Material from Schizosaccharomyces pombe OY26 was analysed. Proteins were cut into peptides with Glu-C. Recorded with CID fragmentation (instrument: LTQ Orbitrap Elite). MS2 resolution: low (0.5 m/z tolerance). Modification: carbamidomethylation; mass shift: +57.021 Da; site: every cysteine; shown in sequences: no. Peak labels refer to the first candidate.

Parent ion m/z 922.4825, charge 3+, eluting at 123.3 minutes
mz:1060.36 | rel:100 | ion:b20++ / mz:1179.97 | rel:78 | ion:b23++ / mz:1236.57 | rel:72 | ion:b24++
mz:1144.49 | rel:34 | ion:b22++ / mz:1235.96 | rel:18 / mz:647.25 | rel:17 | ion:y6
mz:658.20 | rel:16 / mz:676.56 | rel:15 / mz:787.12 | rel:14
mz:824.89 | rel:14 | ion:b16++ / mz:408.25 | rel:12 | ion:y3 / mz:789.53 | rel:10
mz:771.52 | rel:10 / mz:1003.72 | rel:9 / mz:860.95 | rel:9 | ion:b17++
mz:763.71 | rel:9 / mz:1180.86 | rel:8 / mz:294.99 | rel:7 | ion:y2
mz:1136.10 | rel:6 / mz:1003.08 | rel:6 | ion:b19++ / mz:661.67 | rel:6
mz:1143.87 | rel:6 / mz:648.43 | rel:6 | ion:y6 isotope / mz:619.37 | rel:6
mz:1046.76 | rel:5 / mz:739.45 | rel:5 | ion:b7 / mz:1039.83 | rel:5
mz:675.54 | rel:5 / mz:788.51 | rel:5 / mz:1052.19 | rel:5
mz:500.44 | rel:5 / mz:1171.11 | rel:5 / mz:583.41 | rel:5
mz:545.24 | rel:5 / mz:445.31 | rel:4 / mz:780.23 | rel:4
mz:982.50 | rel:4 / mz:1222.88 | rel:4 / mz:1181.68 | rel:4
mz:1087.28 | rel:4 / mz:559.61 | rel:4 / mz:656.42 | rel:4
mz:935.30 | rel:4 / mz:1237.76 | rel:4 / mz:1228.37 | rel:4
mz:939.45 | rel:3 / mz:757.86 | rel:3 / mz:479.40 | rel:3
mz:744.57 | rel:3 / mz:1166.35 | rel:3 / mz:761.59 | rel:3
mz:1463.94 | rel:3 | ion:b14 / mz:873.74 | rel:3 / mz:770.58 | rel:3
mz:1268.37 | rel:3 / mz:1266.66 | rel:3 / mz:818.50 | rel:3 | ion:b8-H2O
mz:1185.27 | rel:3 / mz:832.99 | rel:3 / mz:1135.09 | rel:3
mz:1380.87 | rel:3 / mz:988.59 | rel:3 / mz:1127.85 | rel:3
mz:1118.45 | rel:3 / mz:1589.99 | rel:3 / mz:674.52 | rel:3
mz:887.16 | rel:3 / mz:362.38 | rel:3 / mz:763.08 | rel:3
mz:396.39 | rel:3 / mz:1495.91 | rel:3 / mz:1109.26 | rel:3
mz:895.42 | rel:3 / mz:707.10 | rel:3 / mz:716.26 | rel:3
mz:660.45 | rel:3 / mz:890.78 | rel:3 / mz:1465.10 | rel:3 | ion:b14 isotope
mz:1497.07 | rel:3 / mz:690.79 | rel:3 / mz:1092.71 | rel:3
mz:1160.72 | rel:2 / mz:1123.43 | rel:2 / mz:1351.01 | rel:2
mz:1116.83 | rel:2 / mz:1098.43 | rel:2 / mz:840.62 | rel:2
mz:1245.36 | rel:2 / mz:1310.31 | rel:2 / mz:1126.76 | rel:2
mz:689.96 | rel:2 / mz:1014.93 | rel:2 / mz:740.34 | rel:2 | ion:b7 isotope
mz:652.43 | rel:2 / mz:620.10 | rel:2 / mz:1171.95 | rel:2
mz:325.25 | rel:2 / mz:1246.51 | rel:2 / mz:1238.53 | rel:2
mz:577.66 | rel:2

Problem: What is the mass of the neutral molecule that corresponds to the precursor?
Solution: Evaluating 3 × (m/z − 1.00728) gives 2764.426 Da.

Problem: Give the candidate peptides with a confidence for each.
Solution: VLGILQDPAMQAILGQARENPAALM(ox)E
P(correct): 99%

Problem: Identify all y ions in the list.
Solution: y2, y3 and y6.